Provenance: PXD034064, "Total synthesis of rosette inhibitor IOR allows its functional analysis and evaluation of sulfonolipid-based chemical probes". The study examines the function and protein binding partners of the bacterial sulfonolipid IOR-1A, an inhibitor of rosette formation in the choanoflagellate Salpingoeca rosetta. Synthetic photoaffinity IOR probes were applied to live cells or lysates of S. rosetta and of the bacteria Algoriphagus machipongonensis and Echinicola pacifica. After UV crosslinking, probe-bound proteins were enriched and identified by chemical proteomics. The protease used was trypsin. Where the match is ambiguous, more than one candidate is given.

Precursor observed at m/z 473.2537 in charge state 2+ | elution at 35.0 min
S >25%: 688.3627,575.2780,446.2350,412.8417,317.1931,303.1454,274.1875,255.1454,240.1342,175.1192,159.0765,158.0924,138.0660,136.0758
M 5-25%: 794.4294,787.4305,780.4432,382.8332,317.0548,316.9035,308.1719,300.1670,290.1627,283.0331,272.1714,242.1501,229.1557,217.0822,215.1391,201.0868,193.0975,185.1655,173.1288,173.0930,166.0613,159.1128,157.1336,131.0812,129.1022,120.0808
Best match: ASVLEEAAR
Chance of being right: 99%
Elemental formula: C39H68N12O15
Calculated monoisotopic mass: 944.4927 Da
Share of listed intensity explained: 50%
Bonds covered: 6 of 8
From protein: SAM domain-containing protein (PTSG_06061, F2UDK5)
Residues: 36-44
Fragment matches:
ion	m/z
a2	131.0812
y1-NH3	158.0924
b2	159.0765
int. EA-CO	173.0930
y1	175.1192
int. EA	201.0868
b3-H2O	240.1342
y3-NH3	300.1670
y3	317.1931
y4	446.2350
y5	575.2780
y6	688.3627
y7	787.4305